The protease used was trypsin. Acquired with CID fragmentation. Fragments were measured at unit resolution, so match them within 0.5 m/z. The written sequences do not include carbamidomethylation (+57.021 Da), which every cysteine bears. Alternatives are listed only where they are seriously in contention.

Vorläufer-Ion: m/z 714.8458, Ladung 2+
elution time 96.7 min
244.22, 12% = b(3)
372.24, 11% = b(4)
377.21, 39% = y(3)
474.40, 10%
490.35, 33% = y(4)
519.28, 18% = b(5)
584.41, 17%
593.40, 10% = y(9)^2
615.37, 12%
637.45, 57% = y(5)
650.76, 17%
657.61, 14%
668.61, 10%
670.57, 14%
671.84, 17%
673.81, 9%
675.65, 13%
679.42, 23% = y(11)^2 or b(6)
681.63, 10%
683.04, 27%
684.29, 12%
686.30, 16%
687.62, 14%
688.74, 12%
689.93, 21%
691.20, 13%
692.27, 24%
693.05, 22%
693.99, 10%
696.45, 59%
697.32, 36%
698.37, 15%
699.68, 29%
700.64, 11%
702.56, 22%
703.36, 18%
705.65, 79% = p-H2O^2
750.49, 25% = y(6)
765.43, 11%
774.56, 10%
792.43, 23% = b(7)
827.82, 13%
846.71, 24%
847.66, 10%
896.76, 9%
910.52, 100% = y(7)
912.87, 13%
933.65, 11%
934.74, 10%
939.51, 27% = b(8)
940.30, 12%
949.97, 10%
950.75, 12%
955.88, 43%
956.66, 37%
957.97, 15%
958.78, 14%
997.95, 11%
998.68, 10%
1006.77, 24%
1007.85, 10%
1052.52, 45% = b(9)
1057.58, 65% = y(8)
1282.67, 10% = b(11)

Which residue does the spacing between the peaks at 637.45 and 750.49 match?
The distance between the peaks is 113.04, which fits the residue mass of leucine or isoleucine (L/I), 113.08.

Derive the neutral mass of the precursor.
Taking the proton mass 1.00728 off the m/z and then multiplying by 2 gives 1427.677 Da.

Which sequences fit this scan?
AGDQFCIFITEK
Match probability: 0.99

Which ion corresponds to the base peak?
The peak at m/z 910.52 is y(7): the last 7 residues (CIFITEK), charge 1+.

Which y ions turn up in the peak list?
y3, y4, y5, y6, y7, y8 and y9.

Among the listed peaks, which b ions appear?
b3, b4, b5, b7, b8, b9 and b11.

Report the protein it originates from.
Glucokinase (glk, A0A0H3K8S3), residues 232 to 243.